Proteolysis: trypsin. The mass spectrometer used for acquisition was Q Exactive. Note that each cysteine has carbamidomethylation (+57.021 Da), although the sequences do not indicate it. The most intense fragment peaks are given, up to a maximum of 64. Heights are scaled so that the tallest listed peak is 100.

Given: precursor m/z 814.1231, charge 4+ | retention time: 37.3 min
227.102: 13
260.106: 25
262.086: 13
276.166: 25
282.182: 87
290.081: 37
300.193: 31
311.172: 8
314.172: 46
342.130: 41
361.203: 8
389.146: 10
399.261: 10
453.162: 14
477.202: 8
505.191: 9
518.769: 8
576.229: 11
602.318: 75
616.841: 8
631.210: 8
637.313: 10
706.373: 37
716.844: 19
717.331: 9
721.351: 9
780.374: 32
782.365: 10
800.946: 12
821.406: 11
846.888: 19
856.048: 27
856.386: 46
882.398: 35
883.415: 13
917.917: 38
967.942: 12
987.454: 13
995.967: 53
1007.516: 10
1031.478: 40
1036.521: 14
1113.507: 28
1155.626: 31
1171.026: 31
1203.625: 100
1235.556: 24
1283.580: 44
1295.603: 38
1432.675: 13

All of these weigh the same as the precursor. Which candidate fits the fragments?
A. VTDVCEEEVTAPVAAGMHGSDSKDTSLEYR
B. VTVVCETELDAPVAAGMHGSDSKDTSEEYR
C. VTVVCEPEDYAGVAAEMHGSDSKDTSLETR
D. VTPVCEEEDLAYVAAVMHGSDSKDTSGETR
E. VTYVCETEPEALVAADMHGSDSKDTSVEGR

C, VTVVCEPEDYAGVAAEMHGSDSKDTSLETR. How many b and y ions does each candidate match? 1 for A, 5 for B, 18 for C, 1 for D and 0 for E.

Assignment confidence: 0.99
Annotation: 282.182 -> b(3)-H2O, 995.967 -> y(19)^2, 856.386 -> y(24)^3 iso1, 1283.580 -> y(24)^2, 342.130 -> int. PED, 1031.478 -> y(20)^2, 1295.603 -> y(12), 917.917 -> y(17)^2, 290.081 -> int. CE, 706.373 -> y(6), 882.398 -> y(16)^2, 300.193 -> b(3), 856.048 -> y(24)^3, 260.106 -> int. VC, 276.166 -> y(2), 846.888 -> y(15)^2, 716.844 -> y(13)^2, 1036.521 -> y(9), 1432.675 -> y(13), 262.086 -> int. CE-CO, 227.102 -> int. EP, 987.454 -> y(19)-NH3^2, 821.406 -> y(7), 576.229 -> int. PEDYA, 782.365 -> y(14)^2, 399.261 -> b(4), 505.191 -> int. PEDY, 518.769 -> y(9)^2